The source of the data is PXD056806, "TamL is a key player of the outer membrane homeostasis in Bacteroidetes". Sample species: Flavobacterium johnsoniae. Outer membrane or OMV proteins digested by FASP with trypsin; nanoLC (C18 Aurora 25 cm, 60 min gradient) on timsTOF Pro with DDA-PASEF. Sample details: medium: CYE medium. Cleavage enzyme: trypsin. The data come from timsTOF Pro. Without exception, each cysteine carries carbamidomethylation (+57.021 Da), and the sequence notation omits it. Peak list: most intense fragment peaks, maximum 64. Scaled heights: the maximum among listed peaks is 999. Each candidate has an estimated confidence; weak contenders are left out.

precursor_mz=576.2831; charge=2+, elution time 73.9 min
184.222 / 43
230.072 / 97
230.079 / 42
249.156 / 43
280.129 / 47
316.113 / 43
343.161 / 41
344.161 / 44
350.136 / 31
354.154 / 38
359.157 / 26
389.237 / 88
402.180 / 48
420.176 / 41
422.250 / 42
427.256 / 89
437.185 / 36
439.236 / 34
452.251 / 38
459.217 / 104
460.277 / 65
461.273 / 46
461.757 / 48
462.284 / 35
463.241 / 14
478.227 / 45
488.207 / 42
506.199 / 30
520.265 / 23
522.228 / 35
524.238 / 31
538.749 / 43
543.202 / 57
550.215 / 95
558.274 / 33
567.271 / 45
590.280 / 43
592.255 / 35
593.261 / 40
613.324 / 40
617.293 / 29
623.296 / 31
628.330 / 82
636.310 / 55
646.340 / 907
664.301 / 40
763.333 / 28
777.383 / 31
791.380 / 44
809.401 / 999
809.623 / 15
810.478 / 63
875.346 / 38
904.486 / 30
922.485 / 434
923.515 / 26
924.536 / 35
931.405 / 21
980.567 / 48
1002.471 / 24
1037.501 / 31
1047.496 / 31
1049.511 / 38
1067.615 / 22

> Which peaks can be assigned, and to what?
y3+ +EIK 389.24, y4+ +A 460.28, y6+ +AD 646.34, y7+ +Y 809.40, y8+ +I 922.49, y8++ 461.76, y9+ +D 1037.50, b2+ +ND 230.08, b3+ +I 343.16, b7+ 763.33, y5-NH3+ 558.27, y6-H2O+ 628.33, y7-H2O+ 791.38, y8-H2O+ 904.49, b4-H2O+ 488.21, b8-NH3+ 875.35, prec-H2O++ 567.27, int DAE 316.11, int YAD 350.14

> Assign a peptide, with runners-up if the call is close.
NDIYADAEIK (firm, 99%)

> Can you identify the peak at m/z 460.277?
Peak m/z 460.277 -> y4+: the last 4 residues (AEIK), charge 1+.